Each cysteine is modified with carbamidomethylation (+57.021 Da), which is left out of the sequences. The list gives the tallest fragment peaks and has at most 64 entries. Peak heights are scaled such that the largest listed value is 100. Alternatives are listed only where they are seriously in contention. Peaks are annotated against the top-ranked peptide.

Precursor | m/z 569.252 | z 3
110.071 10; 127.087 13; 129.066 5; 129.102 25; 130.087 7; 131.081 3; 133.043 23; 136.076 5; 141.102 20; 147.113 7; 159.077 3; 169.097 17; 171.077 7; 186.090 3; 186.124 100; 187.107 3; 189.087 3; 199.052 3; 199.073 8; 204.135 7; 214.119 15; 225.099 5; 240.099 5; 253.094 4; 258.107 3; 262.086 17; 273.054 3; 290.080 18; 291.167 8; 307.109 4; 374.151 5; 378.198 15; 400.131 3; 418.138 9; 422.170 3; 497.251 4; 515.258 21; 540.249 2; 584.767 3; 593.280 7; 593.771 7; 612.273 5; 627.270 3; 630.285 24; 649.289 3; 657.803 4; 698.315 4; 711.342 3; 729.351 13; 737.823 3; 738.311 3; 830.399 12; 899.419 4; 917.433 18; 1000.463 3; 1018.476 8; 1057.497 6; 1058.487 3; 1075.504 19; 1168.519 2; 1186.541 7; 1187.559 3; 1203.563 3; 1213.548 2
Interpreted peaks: 186.124 is a2 | 129.102 is y1-H2O | 630.285 is y6 | 133.043 is Imm-C(cam) | 515.258 is y5 | 1075.504 is y11 | 290.080 is internal CE | 917.433 is y9 | 262.086 is internal CE-CO | 378.198 is y4 | 214.119 is b2 | 729.351 is y7 | 830.399 is y8 | 110.071 is Imm-H | 418.138 is internal CEQ | 291.167 is y3 | 1018.476 is y10 | 147.113 is y1 | 171.077 is internal TS-H2O | 593.280 is y12-H2O^2+ | 593.771 is y12-NH3^2+ | 130.087 is y1-NH3 | 204.135 is y2 | 1186.541 is y12-NH3 | 1057.497 is y11-H2O | 225.099 is internal HS | 374.151 is b3 | 240.099 is internal EQ-H2O | 612.273 is y6-H2O | 497.251 is y5-H2O | 899.419 is y9-H2O | 253.094 is internal DH | 657.803 is y13-H2O^2+ | 159.077 is internal GT | 131.081 is internal GT-CO | 189.087 is internal TS | 400.131 is internal CEQ-H2O | 1203.563 is y12 | 738.311 is y14-NH3^2+ | 711.342 is y7-H2O | 258.107 is internal EQ | 187.107 is y2-NH3 | 1000.463 is y10-H2O
Interpretation: NVCEQGTSTVDHSSGK 99%
PTMs: only the fixed ones
Bonds covered: 14 of 15
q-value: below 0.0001
Protein: TP53-binding protein 1 (TP53BP1, A0A5F9DPQ8)
Protein positions: 1177-1192
Organism: Oryctolagus cuniculus

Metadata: The origin of the sample is Oryctolagus cuniculus. Sample details: material: brain-derived extracellular vesicles. Protease: trypsin. Measurements were performed with Orbitrap Exploris 240 as the instrument.